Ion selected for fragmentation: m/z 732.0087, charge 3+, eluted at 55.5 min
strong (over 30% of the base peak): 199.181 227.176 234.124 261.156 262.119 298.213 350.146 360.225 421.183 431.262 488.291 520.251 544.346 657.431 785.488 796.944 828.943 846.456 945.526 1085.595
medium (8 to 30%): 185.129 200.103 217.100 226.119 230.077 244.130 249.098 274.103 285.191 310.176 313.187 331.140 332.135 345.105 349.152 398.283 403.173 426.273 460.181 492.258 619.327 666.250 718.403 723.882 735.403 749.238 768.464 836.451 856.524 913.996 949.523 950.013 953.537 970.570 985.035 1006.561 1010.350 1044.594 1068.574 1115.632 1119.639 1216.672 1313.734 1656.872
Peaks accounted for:
431.26	y4
234.12	a2
261.16	y2
657.43	y6
262.12	b2
544.35	y5
1085.60	y10
785.49	y7
360.23	y3
298.21	int(LIA)
1010.35	b9
313.19	int(AQL)
426.27	int(AQLI)
856.52	y8
768.46	y7-NH3
953.54	y9-NH3
970.57	y9
244.13	y2-NH3
666.25	b6
1068.57	y10-NH3
345.11	int(DND)
331.14	b3-H2O
460.18	b4-H2O
349.15	b3
274.10	int(SEG)
Top hit: NFSEGMDNDVDNAQLIAVNK [0.99]
Monoisotopic mass: 2193.0008 Da
Mass error: +1.6 ppm
Neutral mass: 2193.004 Da
Residues the ladder does not order: N1-F2, E4-M6, D7-D9, N19-K20

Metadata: In terms of species, the sample is from Maribacter sp. MAR_2009_72. Cells pelleted, bead-beating lysis, short SDS-PAGE run, in-gel trypsin digestion, C18 desalting; EASY-nLC 1200 with self-packed C18 column, 85 min gradient, Q Exactive HF data-dependent top 15 acquisition, label-free quantification. Conditions of this sample: strain: MAR_2009_72 (DSM 29384); material: cells; medium: HaHa_100V with 0.3 g/L casamino acids; treatment: galactose; dose: 2 g/L; time: harvest at OD600 0.25. Enzymatic digestion was performed using trypsin. Mass spectrometer: Q Exactive HF. Fragmentation method: HCD.